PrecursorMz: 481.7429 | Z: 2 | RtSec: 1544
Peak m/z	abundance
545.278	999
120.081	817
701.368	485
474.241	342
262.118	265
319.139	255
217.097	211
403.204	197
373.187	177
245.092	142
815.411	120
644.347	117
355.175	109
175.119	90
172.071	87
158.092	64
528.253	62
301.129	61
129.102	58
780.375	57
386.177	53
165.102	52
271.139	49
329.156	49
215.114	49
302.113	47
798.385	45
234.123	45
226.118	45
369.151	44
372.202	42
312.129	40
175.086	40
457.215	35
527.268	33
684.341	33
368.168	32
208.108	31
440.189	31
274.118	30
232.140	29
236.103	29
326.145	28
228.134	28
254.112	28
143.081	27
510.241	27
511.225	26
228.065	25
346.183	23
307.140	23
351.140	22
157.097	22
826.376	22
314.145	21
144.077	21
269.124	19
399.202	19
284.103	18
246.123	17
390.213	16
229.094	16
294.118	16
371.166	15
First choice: FNGVAAGNGR (99%)
Modified residues: none | Theoretical neutral mass: 961.4730 Da | Precursor error: -1.8 ppm | Matched intensity: 78% | Cleavages seen: 9 of 9 | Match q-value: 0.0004 | Observed mass: 961.471 Da | Order taken from the database: none
Peak annotations: 120.08: immonium F; 129.10: int. GV-CO; 143.08: int. AA; 144.08: int. NG-CO; 157.10: int. GV; 158.09: y1-NH3; 172.07: int. NG; 175.12: y1; 215.11: y2-NH3; 228.13: int. GVA; 229.09: int. GNG; 232.14: y2; 234.12: a2; 245.09: b2-NH3; 262.12: b2; 271.14: int. NGV; 301.13: b3-H2O; 302.11: b3-NH3; 314.15: int. AAGN; 319.14: b3; 329.16: y3-NH3; 346.18: y3; 386.18: y4-NH3; 403.20: y4; 457.22: y5-NH3; 474.24: y5; 528.25: y6-NH3; 545.28: y6; 644.35: y7; 684.34: y8-NH3; 701.37: y8; 798.39: y9-NH3; 815.41: y9

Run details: Digest: trypsin. The instrument in this experiment was Orbitrap Fusion.